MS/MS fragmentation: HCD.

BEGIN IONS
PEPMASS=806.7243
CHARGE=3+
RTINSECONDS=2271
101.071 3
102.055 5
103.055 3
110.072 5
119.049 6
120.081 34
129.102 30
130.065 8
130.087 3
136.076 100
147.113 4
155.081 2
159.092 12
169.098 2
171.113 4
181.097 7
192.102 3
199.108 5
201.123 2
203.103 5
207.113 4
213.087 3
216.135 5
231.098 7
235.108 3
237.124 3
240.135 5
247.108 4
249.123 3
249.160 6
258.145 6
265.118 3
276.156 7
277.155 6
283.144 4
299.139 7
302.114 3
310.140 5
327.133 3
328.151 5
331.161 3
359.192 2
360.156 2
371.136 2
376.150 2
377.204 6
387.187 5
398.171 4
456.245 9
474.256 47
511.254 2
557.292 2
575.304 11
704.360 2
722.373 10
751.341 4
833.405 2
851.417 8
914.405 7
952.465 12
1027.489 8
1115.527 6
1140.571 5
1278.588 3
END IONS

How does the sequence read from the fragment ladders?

The precursor, m/z 806.7243 with charge state 3+, has neutral mass 2417.151 Da.

y ladder from the C-terminus, baseline water + proton = 19.018:
y1 147.113: +128.095 = K
y2 276.156: +129.043 = E
y3 377.204: +101.048 = T
y4 474.256: +97.052 = P
y5 575.304: +101.048 = T
y6 722.373: +147.069 = F
y7 851.417: +129.044 = E
y8 952.465: +101.048 = T
y9 1115.527: +163.062 = Y
y10 1278.588: +163.061 = Y
The last y ion falls 1139.57 short of MH+, which corresponds to residues left unassigned

Start at 1.007 (a proton) and follow the b series from the N-terminus:
b2 216.135: +215.128 = a gap that may be K + S (this step gives no order)
b3 331.161: +115.026 = D
b? 751.341: +420.180 = residues left unassigned
b? 914.405: +163.064 = Y
b? 1027.489: +113.084 = L/I
b? 1140.571: +113.082 = L/I

From these steps alone: [gap 215.128]D[gap 420.180]YLLYYTEFTPTEK. Each L may be isoleucine.

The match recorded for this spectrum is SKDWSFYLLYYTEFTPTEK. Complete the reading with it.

Gap 215.128 -> SK (215.127)
Gap 420.180 -> WSF (420.180)
The whole peptide comes to 2417.147 Da, against 2417.151 measured.

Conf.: 0.99
Identified fragments: y1 147.113, y2 276.156, y3 377.204, y4 474.256, y5 575.304, y6 722.373, y7 851.417, y8 952.465, y9 1115.527, y10 1278.588, b2 216.135, b3 331.161, b6 751.341, b7 914.405, b8 1027.489, b9 1140.571, y1-H2O 129.102, y1-NH3 130.087, y2-H2O 258.145, y3-H2O 359.192, y4-H2O 456.245, y5-H2O 557.292, y6-H2O 704.360, y7-H2O 833.405, b2-NH3 199.108, int TE-CO 203.103, int SF-CO 207.113, int TE-H2O 213.087, int TE 231.098, int SF 235.108, int YT-CO 237.124, int YT-H2O 247.108, int FT 249.123, int YL-CO 249.160, int YT 265.118, int YL 277.155, int YY-CO 299.139, int DW 302.114, int PTE-H2O 310.140, int YY 327.133, int PTE 328.151, int SFY 398.171, int SFYL 511.254, imm(E) 102.055, imm(F) 120.081, imm(Y) 136.076, imm(W) 159.092